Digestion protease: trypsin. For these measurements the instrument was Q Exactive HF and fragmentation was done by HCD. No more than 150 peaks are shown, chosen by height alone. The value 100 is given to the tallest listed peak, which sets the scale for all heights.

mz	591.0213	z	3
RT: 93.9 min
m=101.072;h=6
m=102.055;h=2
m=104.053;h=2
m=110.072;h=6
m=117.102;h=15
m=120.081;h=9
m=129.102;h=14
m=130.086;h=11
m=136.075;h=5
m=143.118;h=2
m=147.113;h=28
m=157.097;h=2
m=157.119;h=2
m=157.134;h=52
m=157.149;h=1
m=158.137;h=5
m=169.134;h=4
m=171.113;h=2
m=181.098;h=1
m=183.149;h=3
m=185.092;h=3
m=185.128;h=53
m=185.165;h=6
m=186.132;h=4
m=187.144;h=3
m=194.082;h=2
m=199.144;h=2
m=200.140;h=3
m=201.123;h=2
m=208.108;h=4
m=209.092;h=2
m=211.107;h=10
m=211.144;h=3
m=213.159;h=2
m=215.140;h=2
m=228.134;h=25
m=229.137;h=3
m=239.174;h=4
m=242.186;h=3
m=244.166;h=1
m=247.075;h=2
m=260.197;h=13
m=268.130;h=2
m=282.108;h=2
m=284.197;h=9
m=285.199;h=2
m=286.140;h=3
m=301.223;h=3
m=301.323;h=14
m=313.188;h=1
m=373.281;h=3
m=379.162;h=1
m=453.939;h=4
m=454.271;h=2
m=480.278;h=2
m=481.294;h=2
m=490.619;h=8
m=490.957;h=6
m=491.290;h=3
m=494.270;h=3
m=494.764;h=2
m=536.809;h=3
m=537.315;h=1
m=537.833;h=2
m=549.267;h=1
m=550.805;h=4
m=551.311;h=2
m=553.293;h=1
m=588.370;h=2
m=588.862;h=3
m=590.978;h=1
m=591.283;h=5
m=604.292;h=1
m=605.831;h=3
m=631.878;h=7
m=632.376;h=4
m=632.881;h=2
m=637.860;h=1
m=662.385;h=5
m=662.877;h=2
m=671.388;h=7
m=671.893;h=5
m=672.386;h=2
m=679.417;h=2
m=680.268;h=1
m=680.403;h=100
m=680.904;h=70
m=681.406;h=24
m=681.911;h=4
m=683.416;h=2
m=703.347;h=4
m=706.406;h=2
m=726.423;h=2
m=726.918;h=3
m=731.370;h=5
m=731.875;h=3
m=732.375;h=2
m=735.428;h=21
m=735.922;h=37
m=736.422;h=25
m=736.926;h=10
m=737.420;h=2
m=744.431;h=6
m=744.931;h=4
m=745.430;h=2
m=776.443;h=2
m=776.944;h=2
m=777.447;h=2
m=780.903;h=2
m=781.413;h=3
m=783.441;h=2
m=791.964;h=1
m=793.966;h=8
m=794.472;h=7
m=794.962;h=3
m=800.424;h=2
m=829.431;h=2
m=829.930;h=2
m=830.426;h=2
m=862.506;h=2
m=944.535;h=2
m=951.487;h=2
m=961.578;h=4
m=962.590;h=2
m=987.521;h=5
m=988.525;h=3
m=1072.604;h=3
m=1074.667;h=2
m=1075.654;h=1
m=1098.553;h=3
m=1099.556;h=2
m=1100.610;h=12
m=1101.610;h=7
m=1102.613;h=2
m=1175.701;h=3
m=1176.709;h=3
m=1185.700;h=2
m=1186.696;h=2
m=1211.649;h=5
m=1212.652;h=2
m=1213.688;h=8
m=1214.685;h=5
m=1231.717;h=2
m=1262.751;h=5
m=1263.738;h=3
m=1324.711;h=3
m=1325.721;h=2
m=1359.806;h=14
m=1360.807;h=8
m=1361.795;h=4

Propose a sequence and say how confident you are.
ALVQPSTIVREGFLLK (prob. 99%)

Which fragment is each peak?
mz,ion
147.11,y1
260.20,y2
373.28,y3
187.14,y3 2+
706.41,y6
862.51,y7
961.58,y8
481.29,y8 2+
1074.67,y9
537.83,y9 2+
1262.75,y11
631.88,y11 2+
1359.81,y12
680.40,y12 2+
744.43,y13 2+
793.97,y14 2+
185.13,b2
284.20,b3
129.10,y1-H2O
130.09,y1-NH3
242.19,y2-H2O
735.43,y13-H2O 2+
735.92,y13-NH3 2+
157.13,a2
157.10,internal PS-CO
185.09,internal PS
185.17,internal LV-CO
200.14,internal VQ-CO
213.16,internal LV
215.14,internal TI
228.13,internal VQ
268.13,internal PST-H2O
286.14,internal PST
101.07,Q immonium
102.06,E immonium
120.08,F immonium
158.14,a2 13C
186.13,b2 13C
229.14,internal VQ 13C
285.20,b3 13C
632.38,y11 2+ 13C
632.88,y11 2+ 13C2
680.90,y12 2+ 13C
681.41,y12 2+ 13C2
681.91,y12 2+ 13C3
736.42,y13-NH3 2+ 13C
736.93,y13-NH3 2+ 13C2
744.93,y13 2+ 13C
745.43,y13 2+ 13C2
794.47,y14 2+ 13C
962.59,y8 13C
1360.81,y12 13C

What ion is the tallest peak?
Assignment for m/z 680.403: y12 2+, i.e. the last 12 residues (PSTIVREGFLLK), charge 2+.